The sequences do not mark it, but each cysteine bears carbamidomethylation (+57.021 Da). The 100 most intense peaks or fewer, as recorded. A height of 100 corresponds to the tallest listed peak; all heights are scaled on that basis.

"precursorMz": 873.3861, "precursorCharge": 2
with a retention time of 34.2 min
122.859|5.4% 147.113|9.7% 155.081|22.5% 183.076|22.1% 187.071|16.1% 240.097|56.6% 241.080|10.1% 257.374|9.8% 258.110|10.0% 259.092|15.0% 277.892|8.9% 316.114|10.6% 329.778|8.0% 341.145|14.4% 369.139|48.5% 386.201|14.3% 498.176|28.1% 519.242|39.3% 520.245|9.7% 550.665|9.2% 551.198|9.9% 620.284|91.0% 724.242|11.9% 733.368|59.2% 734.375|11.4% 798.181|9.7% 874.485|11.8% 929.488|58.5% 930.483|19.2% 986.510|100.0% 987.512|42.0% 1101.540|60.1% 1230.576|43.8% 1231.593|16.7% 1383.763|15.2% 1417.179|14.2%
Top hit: [+42.0106]-SAGEEEDGPVLTDEQK (99%)
PTMs: acetylation on the N-terminus
Chemical formula: C71H112N18O33
Calculated mass: 1744.7639 Da
Cleavages seen: 9 of 15
Neutral mass: 1744.758 Da
Residues whose order the peaks leave open: S1-G3, P9-V10, D13-Q15
Labelled peaks: y1 at 147.11, y4 at 519.24, y5 at 620.28, y6 at 733.37, y8 at 929.49, y9 at 986.51, y10 at 1101.54, y11 at 1230.58, b3 at 258.11, y3-H2O at 386.20, b2-H2O at 183.08, b3-H2O at 240.10, b4-H2O at 369.14, b5-H2O at 498.18, int GP at 155.08, int GE at 187.07, int EE-H2O at 241.08, int EE at 259.09, int GEE at 316.11, y4 13C at 520.25, y6 13C at 734.38, y8 13C at 930.48, y9 13C at 987.51

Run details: The sample was obtained from Homo sapiens. Proteins were digested with trypsin. Fragmentation: HCD.